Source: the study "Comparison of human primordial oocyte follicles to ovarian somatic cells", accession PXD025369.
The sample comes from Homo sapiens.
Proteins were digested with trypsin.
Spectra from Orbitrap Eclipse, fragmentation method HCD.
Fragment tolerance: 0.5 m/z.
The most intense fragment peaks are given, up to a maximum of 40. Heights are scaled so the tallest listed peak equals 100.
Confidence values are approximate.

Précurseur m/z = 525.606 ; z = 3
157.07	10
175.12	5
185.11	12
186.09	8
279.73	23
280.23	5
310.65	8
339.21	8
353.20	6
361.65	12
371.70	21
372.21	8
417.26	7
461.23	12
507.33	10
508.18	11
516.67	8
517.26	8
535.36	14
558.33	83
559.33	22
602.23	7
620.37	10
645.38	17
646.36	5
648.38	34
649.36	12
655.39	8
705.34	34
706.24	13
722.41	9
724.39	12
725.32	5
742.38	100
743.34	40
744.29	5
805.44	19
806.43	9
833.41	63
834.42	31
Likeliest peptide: FRSGSLGQPSPSAQR
Posterior probability: 99%
Modified residues: none
Formula: C66H107N23O22
Calculated monoisotopic mass: 1573.7961 Da
Share of listed intensity explained: 81%
Bonds covered: 8 of 14
Protein match: Tensin-1 (TNS1, Q9HBL0)
Peptide ends: one end was not made by the enzyme
Marked peaks: {"175.12": "y1", "461.23": "y4", "558.33": "y5", "279.73": "y5^2+", "645.38": "y6", "742.38": "y7", "371.70": "y7^2+", "535.36": "b5", "648.38": "b6", "705.34": "b7", "353.20": "b7^2+", "833.41": "b8", "417.26": "b8^2+", "157.07": "y1-18", "724.39": "y7-18", "517.26": "b5-18", "507.33": "a5", "620.37": "a6", "559.33": "y5 isotope", "646.36": "y6 isotope", "649.36": "b6 isotope", "706.24": "b7 isotope", "743.34": "y7 isotope", "834.42": "b8 isotope"}